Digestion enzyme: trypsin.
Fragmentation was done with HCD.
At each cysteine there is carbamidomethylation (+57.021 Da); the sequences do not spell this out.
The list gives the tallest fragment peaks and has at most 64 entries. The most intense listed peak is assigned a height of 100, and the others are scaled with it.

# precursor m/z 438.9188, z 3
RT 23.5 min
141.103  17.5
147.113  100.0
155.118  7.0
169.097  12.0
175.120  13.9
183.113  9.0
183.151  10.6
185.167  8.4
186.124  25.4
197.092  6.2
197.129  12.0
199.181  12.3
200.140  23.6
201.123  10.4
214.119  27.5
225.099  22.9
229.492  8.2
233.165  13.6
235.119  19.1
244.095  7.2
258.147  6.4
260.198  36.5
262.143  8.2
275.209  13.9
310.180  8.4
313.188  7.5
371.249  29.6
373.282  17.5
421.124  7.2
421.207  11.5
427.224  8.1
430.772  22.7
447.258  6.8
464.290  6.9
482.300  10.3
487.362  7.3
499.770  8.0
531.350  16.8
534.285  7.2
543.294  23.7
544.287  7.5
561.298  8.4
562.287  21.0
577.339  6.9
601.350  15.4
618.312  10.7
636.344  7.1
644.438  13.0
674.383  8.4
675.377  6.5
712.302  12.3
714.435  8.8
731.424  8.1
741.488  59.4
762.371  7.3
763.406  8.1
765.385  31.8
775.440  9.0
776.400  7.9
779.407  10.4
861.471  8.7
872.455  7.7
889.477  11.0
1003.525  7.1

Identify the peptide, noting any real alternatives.
VNVLNTLNGDKK - secure

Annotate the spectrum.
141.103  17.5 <?>
147.113  100.0 <y1>
155.118  7.0 <?>
169.097  12.0 <?>
175.120  13.9 <?>
183.113  9.0 <?>
183.151  10.6 <?>
185.167  8.4 <?>
186.124  25.4 <a2>
197.092  6.2 <b2-NH3>
197.129  12.0 <?>
199.181  12.3 <?>
200.140  23.6 <?>
201.123  10.4 <?>
214.119  27.5 <b2>
225.099  22.9 <?>
229.492  8.2 <?>
233.165  13.6 <?>
235.119  19.1 <?>
244.095  7.2 <?>
258.147  6.4 <?>
260.198  36.5 <?>
262.143  8.2 <?>
275.209  13.9 <y2>
310.180  8.4 <?>
313.188  7.5 <b3>
371.249  29.6 <?>
373.282  17.5 <?>
421.124  7.2 <?>
421.207  11.5 <?>
427.224  8.1 <?>
430.772  22.7 <?>
447.258  6.8 <y4>
464.290  6.9 <?>
482.300  10.3 <?>
487.362  7.3 <?>
499.770  8.0 <?>
531.350  16.8 <?>
534.285  7.2 <?>
543.294  23.7 <y5-H2O>
544.287  7.5 <?>
561.298  8.4 <y5>
562.287  21.0 <?>
577.339  6.9 <?>
601.350  15.4 <?>
618.312  10.7 <?>
636.344  7.1 <?>
644.438  13.0 <?>
674.383  8.4 <y6>
675.377  6.5 <?>
712.302  12.3 <?>
714.435  8.8 <?>
731.424  8.1 <?>
741.488  59.4 <?>
762.371  7.3 <?>
763.406  8.1 <?>
765.385  31.8 <?>
775.440  9.0 <y7>
776.400  7.9 <?>
779.407  10.4 <?>
861.471  8.7 <?>
872.455  7.7 <y8-NH3>
889.477  11.0 <y8>
1003.525  7.1 <?>

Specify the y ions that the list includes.
y1, y2, y4, y5, y6, y7 and y8.

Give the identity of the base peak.
The signal at m/z 147.113 corresponds to y1, namely the last residue (K), charge 1+.

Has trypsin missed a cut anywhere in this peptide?
After K11; 1 in total.

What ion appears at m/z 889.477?
m/z 889.477 represents y8, namely the last 8 residues (NTLNGDKK), charge 1+.